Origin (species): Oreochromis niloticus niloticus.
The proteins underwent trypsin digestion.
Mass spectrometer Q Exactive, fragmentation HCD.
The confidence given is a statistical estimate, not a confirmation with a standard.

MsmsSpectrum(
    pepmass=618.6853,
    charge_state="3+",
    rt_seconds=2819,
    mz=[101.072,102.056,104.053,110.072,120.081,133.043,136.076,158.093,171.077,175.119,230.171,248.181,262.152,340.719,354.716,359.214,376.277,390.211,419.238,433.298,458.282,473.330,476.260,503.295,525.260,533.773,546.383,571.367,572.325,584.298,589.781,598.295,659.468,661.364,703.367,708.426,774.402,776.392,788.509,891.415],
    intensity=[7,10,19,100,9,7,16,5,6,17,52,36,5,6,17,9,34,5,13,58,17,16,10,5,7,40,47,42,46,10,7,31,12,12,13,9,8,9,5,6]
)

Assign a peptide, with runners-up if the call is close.
[TMT6plex]-EVLHENDEIIGK[TMT6plex]
Confidence: almost certain

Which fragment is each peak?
{"376.277": "y1", "433.298": "y2", "546.383": "y3", "659.468": "y4", "788.509": "y5", "359.214": "b1", "458.282": "b2", "571.367": "b3", "708.426": "b4", "354.716": "b4²⁺", "419.238": "b5²⁺", "476.260": "b6²⁺", "533.773": "b7²⁺", "598.295": "b8²⁺", "525.260": "b7-NH3²⁺", "589.781": "b8-NH3²⁺", "102.056": "imm. E", "110.072": "imm. H", "230.171": "tag ion"}
Probable second peptide in the scan: [TMT6plex]-LNDMASTDDGTLQSR (3+, m/z 618.31): y1 175.119, y2 262.152, y3 390.211, y4 503.295, b3 572.325, y6 661.364, b4 703.367, b5 774.402, y7 776.392, y8 891.415